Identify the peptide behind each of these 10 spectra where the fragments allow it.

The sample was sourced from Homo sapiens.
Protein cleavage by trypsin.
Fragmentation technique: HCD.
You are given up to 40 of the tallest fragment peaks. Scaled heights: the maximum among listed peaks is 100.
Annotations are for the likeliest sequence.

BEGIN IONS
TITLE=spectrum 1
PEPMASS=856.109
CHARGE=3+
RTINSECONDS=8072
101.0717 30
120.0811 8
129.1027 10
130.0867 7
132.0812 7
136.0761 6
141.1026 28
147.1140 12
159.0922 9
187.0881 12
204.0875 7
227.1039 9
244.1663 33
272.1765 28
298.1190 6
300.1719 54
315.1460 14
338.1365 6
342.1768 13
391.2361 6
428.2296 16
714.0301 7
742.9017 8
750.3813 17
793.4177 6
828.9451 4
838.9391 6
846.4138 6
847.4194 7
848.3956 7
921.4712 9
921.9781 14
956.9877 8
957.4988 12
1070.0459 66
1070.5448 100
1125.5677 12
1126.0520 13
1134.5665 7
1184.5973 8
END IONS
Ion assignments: y20++ isotope at 1070.5448, y20++ at 1070.0459, b2+ at 300.1719, y2+ at 244.1663, Q immonium at 101.0717, a2+ at 272.1765, b3+ at 428.2296, y17++ isotope at 921.9781, int WQ at 315.1460, y21-NH3++ at 1125.5677, y1+ at 147.1140, y1-H2O+ at 129.1027, y17++ at 921.4712, W immonium at 159.0922, int PE at 227.1039, y18++ at 956.9877, F immonium at 120.0811, y1-NH3+ at 130.0867, y3+ at 391.2361
Likeliest peptide: LWQPEAGEATPRSPQPELSTFPK
ID confidence: fairly high
Bond coverage: 7 of 22
Protein match: PML-RARA-regulated adapter molecule 1 (PRAM1, Q96QH2)

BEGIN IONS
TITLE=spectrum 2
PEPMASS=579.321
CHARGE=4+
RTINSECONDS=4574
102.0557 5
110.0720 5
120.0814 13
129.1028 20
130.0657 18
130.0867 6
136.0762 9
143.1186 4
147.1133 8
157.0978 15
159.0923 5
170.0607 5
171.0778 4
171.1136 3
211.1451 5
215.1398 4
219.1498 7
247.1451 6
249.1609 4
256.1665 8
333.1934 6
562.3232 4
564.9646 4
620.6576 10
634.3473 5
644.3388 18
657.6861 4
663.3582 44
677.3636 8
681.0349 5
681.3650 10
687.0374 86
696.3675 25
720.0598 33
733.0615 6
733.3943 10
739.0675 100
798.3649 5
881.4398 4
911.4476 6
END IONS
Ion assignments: y20+++ at 739.0675, y18+++ at 687.0374, y17+++ at 663.3582, y19+++ at 720.0598, a2+ at 129.1028, y5-H2O+ at 644.3388, b2+ at 157.0978, y1+ at 147.1133, b3+ at 256.1665, y1-NH3+ at 130.0867, y16+++ at 634.3473, E immonium at 102.0557, int VA-CO at 143.1186, y14+++ at 562.3232, int VA at 171.1136
Likeliest peptide: VGVASSEELARQRGVLERTEK
ID confidence: fairly high
Bond coverage: 7 of 20
Protein match: Synaptosomal-associated protein 29 (SNAP29, O95721)

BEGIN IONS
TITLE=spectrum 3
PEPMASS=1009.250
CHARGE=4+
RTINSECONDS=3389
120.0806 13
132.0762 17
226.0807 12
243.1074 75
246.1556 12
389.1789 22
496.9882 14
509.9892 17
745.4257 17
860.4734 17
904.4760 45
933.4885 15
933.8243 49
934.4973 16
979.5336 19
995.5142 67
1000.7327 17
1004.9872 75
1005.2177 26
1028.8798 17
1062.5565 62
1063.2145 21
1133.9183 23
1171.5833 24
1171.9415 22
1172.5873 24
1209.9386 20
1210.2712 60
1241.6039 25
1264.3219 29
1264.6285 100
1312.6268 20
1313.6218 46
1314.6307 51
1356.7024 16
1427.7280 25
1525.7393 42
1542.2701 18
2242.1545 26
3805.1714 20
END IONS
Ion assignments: y34+++ at 1264.6285, b2+ at 243.1074, precursor-NH3++++ at 1004.9872, y29+++ at 1062.5565, y33+++ at 1210.2712, y26+++ at 933.8243, y31+++ at 1133.9183, y32+++ at 1171.9415, y28+++ at 1028.8798, y9+ at 860.4734, y25++ at 1356.7024, b2-NH3+ at 226.0807
Likeliest peptide: NQYDNDVTVWSPQGRIHQ(deam)IEYAMEAVKQGSATVGLK
ID confidence: very low
Next best: NQYDNDVTVWSPQ(deam)GRIHQIEYAMEAVKQGSATVGLK (very low); NQYDNDVTVWSPQGRIHQIEYAMEAVKQGSATVGLK isolated at M+1 (very low)
Protein match: Proteasome subunit alpha type-1 (PSMA1, P25786)

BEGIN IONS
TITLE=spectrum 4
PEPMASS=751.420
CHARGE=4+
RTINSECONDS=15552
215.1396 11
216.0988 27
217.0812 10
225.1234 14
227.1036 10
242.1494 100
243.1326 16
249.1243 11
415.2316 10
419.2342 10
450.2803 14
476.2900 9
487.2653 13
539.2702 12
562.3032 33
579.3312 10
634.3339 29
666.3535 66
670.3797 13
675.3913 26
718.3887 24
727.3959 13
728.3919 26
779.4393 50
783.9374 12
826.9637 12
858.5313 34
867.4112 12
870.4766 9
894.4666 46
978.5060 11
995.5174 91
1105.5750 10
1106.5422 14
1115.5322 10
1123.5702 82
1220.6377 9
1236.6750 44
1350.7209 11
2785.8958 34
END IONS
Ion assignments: int QL at 242.1494, y8+ at 995.5174, y9+ at 1123.5702, y5+ at 666.3535, y6+ at 779.4393, y7+ at 894.4666, y10+ at 1236.6750, y4-NH3+ at 562.3032, int SQ at 216.0988, y3+ at 450.2803, y9-NH3+ at 1106.5422, b17++ at 826.9637, y8-NH3+ at 978.5060, y9-H2O+ at 1105.5750, int TD at 217.0812, y4+ at 579.3312
Likeliest peptide: KAPPPLAAALAHEAVSQLLQTDLSEFRK isolated at M+1
ID confidence: fairly high
Bond coverage: 9 of 27
Protein match: Protein phosphatase 1F (PPM1F, P49593)

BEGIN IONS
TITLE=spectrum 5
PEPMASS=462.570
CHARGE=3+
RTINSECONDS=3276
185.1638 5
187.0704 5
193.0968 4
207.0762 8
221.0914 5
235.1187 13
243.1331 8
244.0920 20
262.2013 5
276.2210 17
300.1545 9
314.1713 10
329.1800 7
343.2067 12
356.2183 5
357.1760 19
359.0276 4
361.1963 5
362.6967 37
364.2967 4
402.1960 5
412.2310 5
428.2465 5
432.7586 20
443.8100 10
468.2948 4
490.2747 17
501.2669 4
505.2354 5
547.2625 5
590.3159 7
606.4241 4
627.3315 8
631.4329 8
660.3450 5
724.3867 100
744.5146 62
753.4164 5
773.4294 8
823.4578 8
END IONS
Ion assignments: y6+ at 724.3867, y6++ at 362.6967, int GGE at 244.0920, int GGEL at 357.1760, y4+ at 490.2747, int PH at 235.1187, y3+ at 343.2067, y5++ at 314.1713, int GEL at 300.1545, b1+ at 207.0762, y5+ at 627.3315, int EL at 243.1331, y7+ at 823.4578, y11++ at 590.3159, int GE at 187.0704, y7++ at 412.2310
Likeliest peptide: (carb)-YGGELVPHFPAR
ID confidence: high
Bond coverage: 6 of 11
Protein match: Filamin-B (FLNB, O75369)

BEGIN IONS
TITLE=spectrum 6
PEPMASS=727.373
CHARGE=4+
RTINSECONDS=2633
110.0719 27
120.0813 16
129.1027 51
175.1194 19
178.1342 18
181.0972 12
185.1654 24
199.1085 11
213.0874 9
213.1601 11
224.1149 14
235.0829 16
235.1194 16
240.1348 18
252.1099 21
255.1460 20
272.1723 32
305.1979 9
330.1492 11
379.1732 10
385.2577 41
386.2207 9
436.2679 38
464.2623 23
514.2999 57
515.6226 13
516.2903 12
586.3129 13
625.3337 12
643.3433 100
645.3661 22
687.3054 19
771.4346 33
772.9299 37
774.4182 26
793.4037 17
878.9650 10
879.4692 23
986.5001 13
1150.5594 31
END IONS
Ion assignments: y5+ at 643.3433, y4+ at 514.2999, y3+ at 385.2577, a4+ at 436.2679, y12++ at 772.9299, y6+ at 771.4346, y2+ at 272.1723, b10+ at 1150.5594, H immonium at 110.0719, a2+ at 185.1654, b4+ at 464.2623, int NH at 252.1099, y2-NH3+ at 255.1460, int PTMLQ(deam)D at 687.3054, y1+ at 175.1194, b7+ at 793.4037, F immonium at 120.0813, int HP at 235.1194, int NH-CO at 224.1149, y14+++ at 586.3129, y12+++ at 515.6226, y5-H2O+ at 625.3337, int PT-H2O at 181.0972, int PT at 199.1085, int PTM at 330.1492, b2+ at 213.1601, y14++ at 878.9650, y6++ at 386.2207, int DP at 213.0874
Likeliest peptide: IVNHPTMLQ(deam)DPDVREFLEKEELPR
ID confidence: fairly high
Bond coverage: 11 of 23
Protein match: Sorting nexin-1 (SNX1, Q13596)

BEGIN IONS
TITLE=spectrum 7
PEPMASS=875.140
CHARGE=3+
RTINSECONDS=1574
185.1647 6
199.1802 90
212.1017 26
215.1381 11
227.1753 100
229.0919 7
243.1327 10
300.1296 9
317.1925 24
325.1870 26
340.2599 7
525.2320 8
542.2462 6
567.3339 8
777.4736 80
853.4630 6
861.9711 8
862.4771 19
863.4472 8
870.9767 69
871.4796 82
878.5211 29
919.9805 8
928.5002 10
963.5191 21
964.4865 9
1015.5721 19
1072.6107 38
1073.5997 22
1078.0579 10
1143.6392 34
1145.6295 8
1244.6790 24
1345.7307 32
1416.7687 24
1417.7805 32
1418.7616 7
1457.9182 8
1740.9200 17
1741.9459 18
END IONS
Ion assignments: b2+ at 227.1753, a2+ at 199.1802, y17++ isotope at 871.4796, y7+ at 777.4736, y17++ at 870.9767, y10+ at 1072.6107, y11+ at 1143.6392, y13+ at 1345.7307, y14+ isotope at 1417.7805, y8+ at 878.5211, int NP at 212.1017, int PNL at 325.1870, y12+ at 1244.6790, y3+ at 317.1925, y14+ at 1416.7687, y19++ at 963.5191, y9+ at 1015.5721, int LE-CO at 215.1381, y21++ at 1078.0579, int LE at 243.1327, y5+ at 567.3339, y17-H2O++ at 861.9711, b3+ at 340.2599
Likeliest peptide: LLLENN(deam)ANPNLATTAGHTPLHIAAR
ID confidence: low
Next best: LLLEN(deam)NANPNLATTAGHTPLHIAAR (very low); LLLENNANPNLATTAGHTPLHIAAR isolated at M+1 (very low); LLLENNAN(deam)PNLATTAGHTPLHIAAR (very low)
Protein match: Ankyrin-1 (ANK1, P16157)

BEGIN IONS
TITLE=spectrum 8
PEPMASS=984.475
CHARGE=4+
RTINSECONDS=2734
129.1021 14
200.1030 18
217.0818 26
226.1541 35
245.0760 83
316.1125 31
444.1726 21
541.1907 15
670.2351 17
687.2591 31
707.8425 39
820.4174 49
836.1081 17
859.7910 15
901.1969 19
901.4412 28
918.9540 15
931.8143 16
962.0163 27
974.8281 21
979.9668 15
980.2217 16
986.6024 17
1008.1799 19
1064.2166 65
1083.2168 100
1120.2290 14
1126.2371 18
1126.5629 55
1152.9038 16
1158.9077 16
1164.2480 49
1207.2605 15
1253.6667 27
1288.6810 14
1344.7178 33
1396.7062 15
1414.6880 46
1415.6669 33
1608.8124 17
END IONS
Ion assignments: y31+++ at 1083.2168, b2+ at 245.0760, y30+++ at 1064.2166, y32+++ isotope at 1126.5629, y33+++ at 1164.2480, y15++ at 820.4174, y13+ at 1414.6880, y13++ at 707.8425, int PK at 226.1541, b3+ at 316.1125, b6+ at 687.2591, y18++ at 962.0163, a2+ at 217.0818, b4+ at 444.1726, y28+++ at 1008.1799, y32+++ at 1126.2371, int AQ at 200.1030, b6-NH3+ at 670.2351, precursor-NH3++++ isotope at 980.2217, y26++ at 1396.7062, b5-NH3+ at 541.1907, precursor-NH3++++ at 979.9668, y24++ at 1288.6810
Likeliest peptide: DEAQNEGPATESEAPLKEDGLLPKPLSSGGEEEEKPR isolated at M+1
ID confidence: fairly high
Bond coverage: 12 of 36
Protein match: Cell cycle and apoptosis regulator protein 2 (CCAR2, Q8N163)

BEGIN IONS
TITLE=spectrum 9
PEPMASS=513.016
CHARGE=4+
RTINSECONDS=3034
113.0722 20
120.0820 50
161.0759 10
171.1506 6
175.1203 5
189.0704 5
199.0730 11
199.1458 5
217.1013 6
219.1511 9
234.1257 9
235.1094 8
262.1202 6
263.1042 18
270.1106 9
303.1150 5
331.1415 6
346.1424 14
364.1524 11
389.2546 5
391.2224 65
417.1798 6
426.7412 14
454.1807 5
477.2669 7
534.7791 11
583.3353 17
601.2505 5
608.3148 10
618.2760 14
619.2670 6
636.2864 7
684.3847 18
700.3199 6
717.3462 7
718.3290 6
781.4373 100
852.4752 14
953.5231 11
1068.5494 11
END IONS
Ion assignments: y7+ at 781.4373, y7++ at 391.2224, F immonium at 120.0820, int FD at 263.1042, y6+ at 684.3847, y5+ at 583.3353, int FDT-H2O at 346.1424, y8++ at 426.7412, y8+ at 852.4752, b6-H2O+ at 618.2760, int FDT at 364.1524, y10+ at 1068.5494, y9+ at 953.5231, y10++ at 534.7791, y11++ at 608.3148, a2+ at 161.0759, int NF-CO at 234.1257, int FS at 235.1094, b7-H2O+ at 717.3462, y9++ at 477.2669, b6+ at 636.2864, int NF at 262.1202, int VV-CO at 171.1506, b7-NH3+ at 718.3290, int VV at 199.1458, b2+ at 189.0704, b3+ at 303.1150, y3+ at 389.2546, y1+ at 175.1203
Likeliest peptide: GMNFSVVVFDTAPTGHTLR
ID confidence: high
Bond coverage: 12 of 18
Protein match: ATPase GET3 (GET3, O43681)

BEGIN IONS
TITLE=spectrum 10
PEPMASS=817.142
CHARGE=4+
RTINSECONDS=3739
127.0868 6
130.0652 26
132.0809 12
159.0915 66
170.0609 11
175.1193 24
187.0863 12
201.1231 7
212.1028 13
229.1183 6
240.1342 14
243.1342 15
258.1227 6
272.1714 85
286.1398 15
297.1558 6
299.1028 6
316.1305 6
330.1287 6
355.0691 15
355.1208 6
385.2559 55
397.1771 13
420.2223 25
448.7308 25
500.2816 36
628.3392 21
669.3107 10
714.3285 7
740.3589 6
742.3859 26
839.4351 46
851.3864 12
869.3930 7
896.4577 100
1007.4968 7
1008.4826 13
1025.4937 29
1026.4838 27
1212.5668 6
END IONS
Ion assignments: y8+ at 896.4577, y2+ at 272.1714, W immonium at 159.0915, y3+ at 385.2559, y7+ at 839.4351, y4+ at 500.2816, y9+ at 1025.4937, y6+ at 742.3859, y7++ at 420.2223, y8++ at 448.7308, y1+ at 175.1193, y5+ at 628.3392, int LE at 243.1342, b3+ at 286.1398, int PAA at 240.1342, int PN at 212.1028, y9-NH3+ at 1008.4826, int DL-CO at 201.1231, y9-H2O+ at 1007.4968, b7+ at 714.3285, int DL at 229.1183, int EEA at 330.1287, int WE at 316.1305, int AW at 258.1227, int GPAA at 297.1558
Likeliest peptide: GDLEEAVQMLVEGKEEGPAAWEGPNQDLPR isolated at M+1
ID confidence: fairly high
Bond coverage: 11 of 29
Protein match: CUE domain-containing protein 2 (CUEDC2, Q9H467)